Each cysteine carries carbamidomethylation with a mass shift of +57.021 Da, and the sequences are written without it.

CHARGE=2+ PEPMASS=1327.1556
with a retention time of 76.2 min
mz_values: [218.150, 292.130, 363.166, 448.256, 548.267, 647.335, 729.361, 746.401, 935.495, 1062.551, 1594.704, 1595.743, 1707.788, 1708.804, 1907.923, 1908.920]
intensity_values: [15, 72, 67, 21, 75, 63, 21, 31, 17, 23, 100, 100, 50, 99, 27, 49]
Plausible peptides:
1) GYAAIGNVSIIGSSGEDGASTVVGADSAK, high
PTMs: none; Molecular formula: C111H181N31O44; Theoretical neutral mass: 2652.2879 Da; Mass error: +3.3 ppm; Explained intensity: 83%; Bond coverage: 9 of 28; Precursor neutral mass: 2652.297 Da
Peak labels: 218.150: y2+, 292.130: b3+, 363.166: b4+, 548.267: y6+, 647.335: y7+, 729.361: b8-NH3+, 746.401: y8+, 1062.551: y12+, 1594.704: y18+, 1707.788: y19+, 1708.804: y19+ isotope, 1907.923: b21+, 1908.920: b21+ isotope

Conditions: Sample origin: Microbacterium sp. Experimental condition: strain: HG3. Peptides were produced with trypsin as the protease. Spectra were acquired on Q Exactive HF.